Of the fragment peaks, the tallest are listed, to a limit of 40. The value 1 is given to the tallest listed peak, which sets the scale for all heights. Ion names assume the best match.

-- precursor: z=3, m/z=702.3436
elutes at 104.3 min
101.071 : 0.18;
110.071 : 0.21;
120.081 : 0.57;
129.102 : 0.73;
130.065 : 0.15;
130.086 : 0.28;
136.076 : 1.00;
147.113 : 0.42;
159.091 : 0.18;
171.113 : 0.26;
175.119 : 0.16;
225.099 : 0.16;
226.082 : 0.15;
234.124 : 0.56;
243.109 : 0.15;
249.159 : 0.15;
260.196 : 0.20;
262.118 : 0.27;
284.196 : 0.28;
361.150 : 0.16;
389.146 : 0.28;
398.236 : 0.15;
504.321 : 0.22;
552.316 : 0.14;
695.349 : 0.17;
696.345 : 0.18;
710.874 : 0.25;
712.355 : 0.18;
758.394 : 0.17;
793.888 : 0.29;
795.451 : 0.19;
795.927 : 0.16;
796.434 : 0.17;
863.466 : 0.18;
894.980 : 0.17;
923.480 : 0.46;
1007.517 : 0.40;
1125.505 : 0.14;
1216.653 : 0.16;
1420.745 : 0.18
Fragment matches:
| m/z | ion |
|---|---|
| 147.113 | y1 +K |
| 260.196 | y2 +I |
| 758.394 | y6 |
| 1125.505 | y9 +DHD |
| 712.355 | y12 2+ +AVK |
| 793.888 | y13 2+ +Y |
| 243.109 | b2 +QN |
| 129.102 | y1-H2O |
| 130.086 | y1-NH3 |
| 225.099 | b2-H2O |
| 226.082 | b2-NH3 |
| 389.146 | b3-NH3 |
| 101.071 | a1 |
| 696.345 | precursor-H2O 3+ |
| 171.113 | internal-AV |
| 110.071 | imm H |
| 120.081 | imm F |
| 136.076 | imm Y |
Match: QNYLYAVKDHDMFGYIK
Probability correct: 0.90
Modifications: none
Molecular formula: C98H141N23O27S
Explained intensity: 53%
Taxon: Mus musculus
Residues the ladder does not order: Q1-N2, Y3-L4, A6-K8, D9-D11, M12-Y15

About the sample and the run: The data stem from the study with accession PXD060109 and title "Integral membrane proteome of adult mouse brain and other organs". Biological source: Mus musculus. Sample conditions: genotype: wild type; material: heart; extract: integral membrane fraction (carbonate-extracted); time: adult. Digestion of the proteins employed trypsin.